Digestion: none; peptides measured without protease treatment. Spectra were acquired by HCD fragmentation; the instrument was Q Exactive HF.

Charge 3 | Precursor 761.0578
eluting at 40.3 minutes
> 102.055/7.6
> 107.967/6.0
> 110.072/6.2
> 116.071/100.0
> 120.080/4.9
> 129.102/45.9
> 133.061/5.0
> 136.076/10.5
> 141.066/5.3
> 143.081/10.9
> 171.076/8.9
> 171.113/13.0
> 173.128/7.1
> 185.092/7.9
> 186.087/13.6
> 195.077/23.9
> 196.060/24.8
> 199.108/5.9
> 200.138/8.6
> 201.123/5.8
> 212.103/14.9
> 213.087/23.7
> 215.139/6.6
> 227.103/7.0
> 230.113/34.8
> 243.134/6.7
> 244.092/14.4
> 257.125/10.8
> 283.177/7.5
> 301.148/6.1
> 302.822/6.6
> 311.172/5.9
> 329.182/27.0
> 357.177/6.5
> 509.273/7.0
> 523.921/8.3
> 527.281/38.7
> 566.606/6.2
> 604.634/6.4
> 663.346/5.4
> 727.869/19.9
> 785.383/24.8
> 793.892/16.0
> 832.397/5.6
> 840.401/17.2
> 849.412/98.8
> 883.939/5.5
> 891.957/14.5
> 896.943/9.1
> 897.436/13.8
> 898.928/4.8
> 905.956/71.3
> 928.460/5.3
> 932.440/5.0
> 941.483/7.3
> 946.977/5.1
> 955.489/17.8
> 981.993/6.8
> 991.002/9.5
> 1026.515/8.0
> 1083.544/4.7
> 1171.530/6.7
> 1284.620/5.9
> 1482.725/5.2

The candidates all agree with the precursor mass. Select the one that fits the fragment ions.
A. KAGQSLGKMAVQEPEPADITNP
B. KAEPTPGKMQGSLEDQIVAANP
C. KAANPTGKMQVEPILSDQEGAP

Option: B; peptide: KAEPTPGKMQGSLEDQIVAANP. The b and y ions that match come to 5 for A, 16 for B and 4 for C.

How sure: 99%
Ions assigned: 116.071 = y1+, 849.412 = b16++, 905.956 = b17++, 527.281 = b5+, 230.113 = y2+, 329.182 = b3+, 785.383 = b15++, 213.087 = y2-NH3+, 727.869 = b14++, 955.489 = b18++, 840.401 = b16-H2O++, 212.103 = y2-H2O+, 244.092 = DQ internal, 897.436 = b17-NH3++, 186.087 = QG internal, 171.113 = VA internal, 143.081 = AA internal, 257.125 = AAN internal, 991.002 = b19++, 896.943 = b17-H2O++, 200.138 = b2+, 1026.515 = b20++, 102.055 = E immonium, 283.177 = PGK internal, 173.128 = SL-CO internal, 509.273 = b5-H2O+, 227.103 = EP internal, 981.993 = b19-H2O++, 243.134 = LE internal, 215.139 = LE-CO internal, 357.177 = DQI internal, 301.148 = y3+, 199.108 = PT internal, 311.172 = b3-H2O+, 201.123 = SL internal, 663.346 = b13++, 928.460 = y18++, 946.977 = b18-NH3++, 1083.544 = b21++